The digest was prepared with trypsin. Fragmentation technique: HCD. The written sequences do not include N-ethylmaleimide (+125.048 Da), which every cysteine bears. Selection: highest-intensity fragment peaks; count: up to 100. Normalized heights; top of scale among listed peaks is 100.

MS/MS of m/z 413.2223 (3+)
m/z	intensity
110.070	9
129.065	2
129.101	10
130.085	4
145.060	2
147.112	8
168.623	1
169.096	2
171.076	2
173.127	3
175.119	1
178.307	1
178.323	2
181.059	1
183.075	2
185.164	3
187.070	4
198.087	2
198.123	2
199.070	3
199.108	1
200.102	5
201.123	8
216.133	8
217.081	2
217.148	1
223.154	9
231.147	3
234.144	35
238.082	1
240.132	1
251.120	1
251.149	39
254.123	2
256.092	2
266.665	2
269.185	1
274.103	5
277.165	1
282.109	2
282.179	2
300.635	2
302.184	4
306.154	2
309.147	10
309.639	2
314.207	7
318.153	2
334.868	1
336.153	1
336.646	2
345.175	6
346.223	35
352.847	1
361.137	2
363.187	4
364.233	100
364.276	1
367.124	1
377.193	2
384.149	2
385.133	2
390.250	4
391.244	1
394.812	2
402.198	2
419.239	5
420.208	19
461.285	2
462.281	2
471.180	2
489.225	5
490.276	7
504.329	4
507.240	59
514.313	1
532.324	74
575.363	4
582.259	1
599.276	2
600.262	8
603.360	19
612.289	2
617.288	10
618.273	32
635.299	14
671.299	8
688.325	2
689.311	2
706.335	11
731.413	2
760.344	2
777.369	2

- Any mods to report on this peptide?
  No, nothing to report.

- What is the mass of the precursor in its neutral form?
  1236.645 Da, found by subtracting 1.00728 from the m/z and multiplying the difference by 3.

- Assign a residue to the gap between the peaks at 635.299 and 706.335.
  With a residue mass of 71.037, alanine (A) matches the gap of 71.036.

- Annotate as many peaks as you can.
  {"immonium H": 110.070, "y(1)-H2O": 129.101, "y(1)-NH3": 130.085, "int(SG)": 145.060, "y(1)": 147.112, "int(PA)": 169.096, "int(GE)": 187.070, "int(ES-H2O)": 199.070, "int(AQ)": 200.102, "y(2)-H2O": 216.133, "int(ES)": 217.081, "a(2)": 223.154, "b(4) 2+": 231.147, "y(2)": 234.144, "int(PAA)": 240.132, "b(2)": 251.149, "y(5) 2+": 254.123, "int(SGE-H2O)": 256.092, "b(5) 2+": 266.665, "int(SGE)": 274.103, "int(IPA)": 282.179, "b(6) 2+": 302.184, "y(6)-H2O 2+": 309.147, "y(6)-NH3 2+": 309.639, "y(6) 2+": 318.153, "y(3)-H2O": 345.175, "b(3)-H2O": 346.223, "int(SGES)": 361.137, "y(3)": 363.187, "b(3)": 364.233, "y(4)-H2O": 402.198, "y(4)": 420.208, "b(4)": 461.285, "y(5)-H2O": 489.225, "a(5)": 504.329, "y(5)": 507.240, "b(5)-H2O": 514.313, "b(5)": 532.324, "a(6)": 575.363, "b(6)": 603.360, "y(6)-H2O": 617.288, "y(6)-NH3": 618.273, "y(6)": 635.299, "y(7)-H2O": 688.325, "y(7)-NH3": 689.311, "y(7)": 706.335, "b(7)": 731.413, "y(8)-NH3": 760.344, "y(8)": 777.369}

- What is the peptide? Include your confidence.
  HLIPAAQSGESK
Match confidence: 99%

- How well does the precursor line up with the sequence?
  m/z (calc) = 413.2227; error = -1.0 ppm.

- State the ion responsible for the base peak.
  You are looking at b(3) at m/z 364.233, which corresponds to the first 3 residues (HLI), charge 1+.

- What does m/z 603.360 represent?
  That's b(6) at m/z 603.360, in other words the first 6 residues (HLIPAA), charge 1+.

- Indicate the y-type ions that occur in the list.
  y1, y2, y3, y4, y5, y6, y7 and y8.